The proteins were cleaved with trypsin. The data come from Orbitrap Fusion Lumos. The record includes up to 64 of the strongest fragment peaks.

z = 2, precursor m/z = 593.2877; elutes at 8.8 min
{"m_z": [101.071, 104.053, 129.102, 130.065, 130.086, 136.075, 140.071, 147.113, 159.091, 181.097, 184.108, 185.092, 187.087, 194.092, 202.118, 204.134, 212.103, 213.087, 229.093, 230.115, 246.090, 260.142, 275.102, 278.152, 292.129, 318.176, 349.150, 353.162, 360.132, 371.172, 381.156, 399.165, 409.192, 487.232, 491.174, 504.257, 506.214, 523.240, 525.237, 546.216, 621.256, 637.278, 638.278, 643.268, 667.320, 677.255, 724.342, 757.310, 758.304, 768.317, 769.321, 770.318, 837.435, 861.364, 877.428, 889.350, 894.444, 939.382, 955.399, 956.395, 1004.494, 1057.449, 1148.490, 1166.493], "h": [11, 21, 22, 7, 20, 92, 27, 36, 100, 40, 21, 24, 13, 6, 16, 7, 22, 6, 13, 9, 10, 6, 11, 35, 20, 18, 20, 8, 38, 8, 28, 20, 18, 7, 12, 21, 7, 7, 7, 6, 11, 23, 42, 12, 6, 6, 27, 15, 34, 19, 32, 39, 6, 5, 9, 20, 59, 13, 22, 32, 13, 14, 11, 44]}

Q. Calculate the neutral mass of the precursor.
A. It is 1184.561 Da, since (m/z − 1.00728) × 2 gives that value.

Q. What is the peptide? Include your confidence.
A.
1) YQGLGYWNGK, 99%

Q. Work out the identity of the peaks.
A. 159.091 = immonium W, 136.075 = immonium Y, 894.444 = y8, 147.113 = y1, 724.342 = y6, 129.102 = y1-H2O, 504.257 = y4, 292.129 = b2, 349.150 = b3, 130.086 = y1-NH3, 318.176 = y3, 275.102 = b2-NH3, 101.071 = immonium Q, 877.428 = y8-NH3, 204.134 = y2, 487.232 = y4-NH3, 667.320 = y5
Apparently also in the isolation window: QTWMNNMMK [z=2] - 230.115 = b2, 278.152 = y2, 409.192 = y3, 523.240 = y4, 637.278 = y5, 768.317 = y6